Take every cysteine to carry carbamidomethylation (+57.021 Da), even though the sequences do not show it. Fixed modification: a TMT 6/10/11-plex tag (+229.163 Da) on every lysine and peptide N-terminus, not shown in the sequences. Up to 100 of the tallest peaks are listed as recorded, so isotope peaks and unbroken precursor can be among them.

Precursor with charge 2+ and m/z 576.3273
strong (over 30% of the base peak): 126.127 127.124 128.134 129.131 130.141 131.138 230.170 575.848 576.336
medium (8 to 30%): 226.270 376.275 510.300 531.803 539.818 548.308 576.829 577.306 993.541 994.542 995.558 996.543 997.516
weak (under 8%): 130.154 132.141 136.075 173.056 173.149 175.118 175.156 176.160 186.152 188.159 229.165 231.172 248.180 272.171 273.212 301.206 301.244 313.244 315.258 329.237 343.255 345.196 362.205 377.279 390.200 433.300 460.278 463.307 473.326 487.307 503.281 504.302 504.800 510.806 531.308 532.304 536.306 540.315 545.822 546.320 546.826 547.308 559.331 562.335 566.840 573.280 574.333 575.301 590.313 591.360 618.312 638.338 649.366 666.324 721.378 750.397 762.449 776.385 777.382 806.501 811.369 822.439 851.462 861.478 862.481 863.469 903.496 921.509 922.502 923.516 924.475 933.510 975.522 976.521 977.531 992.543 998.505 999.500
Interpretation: AAAM(ox)GEK
Confidence: 90%
Molecular formula: C43[13C]8H88N10[15N]2O15S
Monoisotopic mass: 1150.6422 Da
Share of listed intensity explained: 58%
Bond coverage: 3 of 6
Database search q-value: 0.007
Neutral mass: 1150.640 Da
Assigned peaks: {"376.275": "y1", "562.335": "y3", "851.462": "y6", "301.206": "b1", "590.313": "b4", "776.385": "b6", "487.307": "y2-H2O", "273.212": "a1", "230.170": "whole tag", "126.127": "reporter ion", "127.124": "reporter ion", "128.134": "reporter ion", "129.131": "reporter ion", "130.141": "reporter ion", "131.138": "reporter ion", "132.141": "reporter ion+i", "231.172": "whole tag+i", "377.279": "y1+i", "777.382": "b6+i"}

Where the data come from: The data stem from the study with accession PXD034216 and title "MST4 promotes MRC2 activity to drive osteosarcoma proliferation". The sample analysed here came from Homo sapiens. Conditions of this sample: strain: SaOS-2; material: osteosarcoma cells; tmt mix: MST4 overexpression and empty vector control, three replicates each. The protein sample was treated with trypsin for digestion. Fragmentation was carried out by HCD, with Orbitrap Fusion as the instrument.